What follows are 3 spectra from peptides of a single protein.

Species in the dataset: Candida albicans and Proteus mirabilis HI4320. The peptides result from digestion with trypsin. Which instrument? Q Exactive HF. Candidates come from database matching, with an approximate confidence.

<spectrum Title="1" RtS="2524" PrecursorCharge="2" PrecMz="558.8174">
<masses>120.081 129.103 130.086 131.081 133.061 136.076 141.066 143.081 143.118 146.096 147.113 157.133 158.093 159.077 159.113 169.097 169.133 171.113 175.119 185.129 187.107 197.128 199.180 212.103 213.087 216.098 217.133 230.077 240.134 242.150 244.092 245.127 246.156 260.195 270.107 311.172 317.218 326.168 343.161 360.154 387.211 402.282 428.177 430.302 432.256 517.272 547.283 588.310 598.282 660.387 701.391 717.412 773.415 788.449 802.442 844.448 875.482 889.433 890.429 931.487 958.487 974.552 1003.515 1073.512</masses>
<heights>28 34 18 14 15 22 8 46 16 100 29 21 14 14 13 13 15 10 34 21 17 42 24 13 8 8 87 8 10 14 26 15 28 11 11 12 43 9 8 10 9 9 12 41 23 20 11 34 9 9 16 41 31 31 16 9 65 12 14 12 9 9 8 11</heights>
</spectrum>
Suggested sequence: AAVSAGTELGLK (0.99)
Labelled peaks: 875.482 y9, 143.081 b2, 317.218 y3, 717.412 y7, 430.302 y4, 129.103 y1-H2O, 788.449 y8, 147.113 y1, 130.086 y1-NH3, 242.150 b3, 311.172 b4-H2O, 260.195 y2, 974.552 y10, 660.387 y6, 216.098 int(SAG)
Looks chimeric with: LAETLAAAEAR [z=2] - 175.119 y1, 185.129 b2, 246.156 y2, 517.272 y5, 588.310 y6, 701.391 y7, 802.442 y8, 931.487 y9

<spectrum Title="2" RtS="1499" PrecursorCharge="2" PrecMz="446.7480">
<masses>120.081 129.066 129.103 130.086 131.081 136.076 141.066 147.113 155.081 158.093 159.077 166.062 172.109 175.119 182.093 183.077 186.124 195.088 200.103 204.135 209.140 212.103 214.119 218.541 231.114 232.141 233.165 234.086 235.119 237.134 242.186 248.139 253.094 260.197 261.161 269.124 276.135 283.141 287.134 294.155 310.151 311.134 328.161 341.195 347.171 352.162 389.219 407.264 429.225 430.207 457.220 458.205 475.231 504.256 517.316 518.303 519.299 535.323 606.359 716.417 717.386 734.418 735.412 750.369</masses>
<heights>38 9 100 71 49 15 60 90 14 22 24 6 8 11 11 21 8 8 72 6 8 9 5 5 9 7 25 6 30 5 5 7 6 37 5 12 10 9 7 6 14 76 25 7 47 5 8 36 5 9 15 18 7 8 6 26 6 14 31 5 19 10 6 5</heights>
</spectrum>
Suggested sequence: GTQAQFIK (0.99)
Labelled peaks: 129.103 y1-H2O, 147.113 y1, 200.103 int(QA), 130.086 y1-NH3, 141.066 b2-H2O, 131.081 a2, 347.171 int(AQF), 120.081 immonium F, 260.197 y2, 407.264 y3, 606.359 y5, 328.161 int(QAQ), 233.165 int(FI-CO), 159.077 b2, 717.386 y6-NH3, 535.323 y4, 269.124 b3-H2O, 734.418 y6, 276.135 int(QF), 172.109 int(QA-CO), 389.219 int(QFI), 248.139 int(QF-CO), 475.231 int(QAQF), 287.134 b3, 517.316 y4-H2O, 242.186 y2-H2O, 261.161 int(FI)

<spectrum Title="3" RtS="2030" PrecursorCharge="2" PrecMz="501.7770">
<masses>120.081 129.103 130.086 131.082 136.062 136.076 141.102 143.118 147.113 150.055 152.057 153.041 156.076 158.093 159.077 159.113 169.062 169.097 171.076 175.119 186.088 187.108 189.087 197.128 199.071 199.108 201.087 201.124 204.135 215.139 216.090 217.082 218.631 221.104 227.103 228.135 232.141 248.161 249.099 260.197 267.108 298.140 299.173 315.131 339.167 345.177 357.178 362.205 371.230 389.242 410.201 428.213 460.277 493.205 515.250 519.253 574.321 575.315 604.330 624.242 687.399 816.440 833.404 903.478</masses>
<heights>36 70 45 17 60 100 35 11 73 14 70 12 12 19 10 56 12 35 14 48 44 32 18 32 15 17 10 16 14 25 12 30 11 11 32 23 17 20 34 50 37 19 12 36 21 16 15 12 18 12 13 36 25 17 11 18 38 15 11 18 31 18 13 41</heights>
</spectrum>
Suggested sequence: VSEINAELK (0.99)
Labelled peaks: 147.113 y1, 129.103 y1-H2O, 159.113 a2, 260.197 y2, 130.086 y1-NH3, 903.478 y8, 574.321 y5, 315.131 int(NAE), 428.213 int(EINA), 169.097 b2-H2O, 187.108 b2, 687.399 y6, 460.277 y4, 339.167 int(EIN-H2O), 298.140 b3-H2O, 371.230 y3-H2O, 816.440 y7, 357.178 int(EIN), 299.173 int(INA), 389.242 y3
Looks chimeric with: EHPEMYNELNTK [z=3] - 248.161 y2, 267.108 b2, 362.205 y3, 493.205 b4, 604.330 y5, 624.242 b5

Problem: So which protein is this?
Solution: Adenylate kinase (adk, B4F1Q2, Proteus mirabilis).

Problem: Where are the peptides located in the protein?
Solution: GTQAQFIK (14-21), AAVSAGTELGLK (37-48), VSEINAELK (202-210).

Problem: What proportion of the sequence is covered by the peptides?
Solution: The sequence coverage is 29 of 214 residues, equal to 14%.